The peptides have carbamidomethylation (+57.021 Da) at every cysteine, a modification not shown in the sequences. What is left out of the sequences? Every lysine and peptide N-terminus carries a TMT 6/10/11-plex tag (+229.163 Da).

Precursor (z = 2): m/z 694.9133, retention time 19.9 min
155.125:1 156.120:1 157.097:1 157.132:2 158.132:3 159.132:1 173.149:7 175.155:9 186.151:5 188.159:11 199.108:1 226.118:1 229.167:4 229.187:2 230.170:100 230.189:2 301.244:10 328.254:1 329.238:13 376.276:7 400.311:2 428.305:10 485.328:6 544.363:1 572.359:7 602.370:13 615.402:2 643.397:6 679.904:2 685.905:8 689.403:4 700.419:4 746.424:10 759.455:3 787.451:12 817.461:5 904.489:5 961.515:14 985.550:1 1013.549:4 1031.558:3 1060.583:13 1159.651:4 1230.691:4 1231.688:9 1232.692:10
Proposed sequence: VVGSAGSPEK, 99%
Modified residues: only the fixed ones | Calculated monoisotopic mass: 1387.8077 Da | Matched intensity: 76% | Protein: NADPH dependent alkenal/alkenone reductase (HaLaN_08392, A0A699YTU6) | Position in protein: 184-193 | Measured neutral mass: 1387.812 Da | Residues whose order the peaks leave open: P8-E9
Annotated peaks: [(157.097, "internal-VG"), (230.170, "intact tag"), (301.244, "a1"), (329.238, "b1"), (376.276, "y1"), (400.311, "a2"), (428.305, "b2"), (485.328, "b3"), (544.363, "a4"), (572.359, "b4"), (602.370, "y3"), (615.402, "a5"), (643.397, "b5"), (685.905, "precursor-H2O^2"), (689.403, "y4"), (700.419, "b6"), (746.424, "y5"), (759.455, "a7"), (787.451, "b7"), (817.461, "y6"), (904.489, "y7"), (961.515, "y8"), (985.550, "a9"), (1013.549, "b9"), (1060.583, "y9")]

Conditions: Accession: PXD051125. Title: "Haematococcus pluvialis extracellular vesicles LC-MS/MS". Sample conditions: organism: Haematococcus pluvialis; material: extracellular vesicles from culture medium; treatment: high light (350 µmol/m2/s) and sodium acetate (45 mM) stress; extract: exosome protein extraction kit, tryptic peptides; method: TMT labelling, HPLC fractionation, LC-MS/MS. Proteins were proteolysed with trypsin.